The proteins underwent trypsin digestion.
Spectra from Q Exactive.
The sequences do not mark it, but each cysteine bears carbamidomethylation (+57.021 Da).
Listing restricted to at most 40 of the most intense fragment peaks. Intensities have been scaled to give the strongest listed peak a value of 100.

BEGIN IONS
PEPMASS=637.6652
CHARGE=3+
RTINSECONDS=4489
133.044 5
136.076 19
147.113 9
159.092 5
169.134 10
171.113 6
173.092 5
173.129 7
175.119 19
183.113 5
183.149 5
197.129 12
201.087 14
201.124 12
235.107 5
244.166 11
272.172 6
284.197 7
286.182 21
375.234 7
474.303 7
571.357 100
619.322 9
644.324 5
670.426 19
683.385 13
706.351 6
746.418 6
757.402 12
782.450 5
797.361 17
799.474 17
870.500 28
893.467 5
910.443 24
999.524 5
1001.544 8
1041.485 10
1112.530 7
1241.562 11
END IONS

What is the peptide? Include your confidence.
1. ELAHSVCLMAEVPVISR, 99%

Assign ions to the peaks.
C(cam) immonium	133.044
int(VP-28)	169.134
int(AE-28)	173.092
int(IS-28)	173.129
y1	175.119
int(IS-18)	183.113
int(VP)	197.129
int(AE)	201.087
int(IS)	201.124
y5(2+)	286.182
y3	375.234
y4	474.303
y5	571.357
b6-18	619.322
y6	670.426
y7-17	782.450
b7	797.361
y7	799.474
y8	870.500
b8	910.443
y9	1001.544
b9	1041.485
b10	1112.530
b11	1241.562

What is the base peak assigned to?
m/z 571.357 represents y5, namely the last 5 residues (PVISR), charge 1+.